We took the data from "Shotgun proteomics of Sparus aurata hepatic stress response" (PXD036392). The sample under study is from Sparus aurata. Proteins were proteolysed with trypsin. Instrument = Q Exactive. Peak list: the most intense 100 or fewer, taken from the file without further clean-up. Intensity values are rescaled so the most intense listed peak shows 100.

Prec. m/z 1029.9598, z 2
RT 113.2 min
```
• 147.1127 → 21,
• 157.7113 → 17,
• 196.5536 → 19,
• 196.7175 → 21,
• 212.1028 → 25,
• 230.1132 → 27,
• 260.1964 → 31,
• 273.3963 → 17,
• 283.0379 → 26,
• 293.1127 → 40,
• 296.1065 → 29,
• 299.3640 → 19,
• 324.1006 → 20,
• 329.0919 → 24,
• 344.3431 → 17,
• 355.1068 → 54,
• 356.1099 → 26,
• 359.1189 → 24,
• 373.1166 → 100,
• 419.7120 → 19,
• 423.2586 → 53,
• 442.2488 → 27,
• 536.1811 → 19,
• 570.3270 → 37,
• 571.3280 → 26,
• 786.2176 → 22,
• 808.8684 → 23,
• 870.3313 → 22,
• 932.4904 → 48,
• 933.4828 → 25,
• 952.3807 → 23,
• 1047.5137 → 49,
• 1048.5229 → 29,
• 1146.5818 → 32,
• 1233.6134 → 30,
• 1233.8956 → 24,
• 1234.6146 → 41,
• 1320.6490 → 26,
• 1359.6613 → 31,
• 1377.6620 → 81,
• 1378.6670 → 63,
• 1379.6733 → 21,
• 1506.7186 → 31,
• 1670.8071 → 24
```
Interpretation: QTC(+57.02)YEGSSVDSFQFYLK
Probability: 99%
Modified residues: carbamidomethylation on C3 | Molecular formula: C92H131N21O31S | Monoisotopic mass: 2057.9041 Da | Bond coverage: 12 of 16 | Taxon: Sparus aurata | Residues whose order the peaks leave open: Q1-T2, C3-Y4, S11-Q13
Fragment assignments:
m/z 147.1127: y1
m/z 212.1028: b2-H2O
m/z 230.1132: b2
m/z 260.1964: y2
m/z 293.1127: YE internal
m/z 296.1065: C(+57.02)Y-CO internal
m/z 324.1006: C(+57.02)Y internal
m/z 373.1166: b3-NH3
m/z 423.2586: y3
m/z 536.1811: b4-NH3
m/z 570.3270: y4
m/z 571.3280: y4 13C
m/z 932.4904: y7
m/z 1047.5137: y8
m/z 1048.5229: y8 13C
m/z 1146.5818: y9
m/z 1233.6134: y10
m/z 1234.6146: y10 13C
m/z 1320.6490: y11
m/z 1359.6613: y12-H2O
m/z 1377.6620: y12
m/z 1378.6670: y12 13C
m/z 1379.6733: y12 13C2
m/z 1506.7186: y13